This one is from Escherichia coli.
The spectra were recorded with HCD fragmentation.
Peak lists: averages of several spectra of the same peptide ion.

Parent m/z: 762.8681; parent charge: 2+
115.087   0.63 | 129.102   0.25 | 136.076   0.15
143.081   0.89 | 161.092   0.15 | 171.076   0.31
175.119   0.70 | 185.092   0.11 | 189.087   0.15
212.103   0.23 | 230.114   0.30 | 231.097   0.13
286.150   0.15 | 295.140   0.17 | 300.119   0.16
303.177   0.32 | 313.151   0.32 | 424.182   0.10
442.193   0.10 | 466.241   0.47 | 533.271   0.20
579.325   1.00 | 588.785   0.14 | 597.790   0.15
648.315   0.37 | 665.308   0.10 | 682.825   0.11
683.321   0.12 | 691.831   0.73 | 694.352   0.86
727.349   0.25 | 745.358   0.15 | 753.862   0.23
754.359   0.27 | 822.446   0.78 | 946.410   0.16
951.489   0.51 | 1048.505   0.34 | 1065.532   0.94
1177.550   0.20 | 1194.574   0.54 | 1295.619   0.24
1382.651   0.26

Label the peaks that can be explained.
175.119: y1 +R | 303.177: y2 +Q | 466.241: y3 +Y | 579.325: y4 +L | 694.352: y5 +D | 822.446: y6 +K | 951.489: y7 +E | 1065.532: y8 +N | 533.271: y8^2+ | 1194.574: y9 +E | 597.790: y9^2+ | 1295.619: y10 +T | 648.315: y10^2+ | 1382.651: y11 +S | 691.831: y11^2+ | 727.349: y12^2+ +A | 143.081: b2 +AA | 230.114: b3 +S | 946.410: b9 | 286.150: y2-NH3 | 1048.505: y8-NH3 | 1177.550: y9-NH3 | 588.785: y9-H2O^2+ | 682.825: y11-H2O^2+ | 683.321: y11-NH3^2+ | 212.103: b3-H2O | 313.151: b4-H2O | 442.193: b5-H2O | 115.087: a2 | 753.862: precursor-H2O^2+ | 754.359: precursor-NH3^2+ | 161.092: internal ST-CO | 171.076: internal ST-H2O | 189.087: internal ST | 231.097: internal TE | 136.076: imm Y

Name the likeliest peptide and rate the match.
AASTENEKDLYQR
Posterior probability: 99%

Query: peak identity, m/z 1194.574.
Ion: y9. m/z: 1194.574. Corresponds to the last 9 residues (ENEKDLYQR), charge 1+.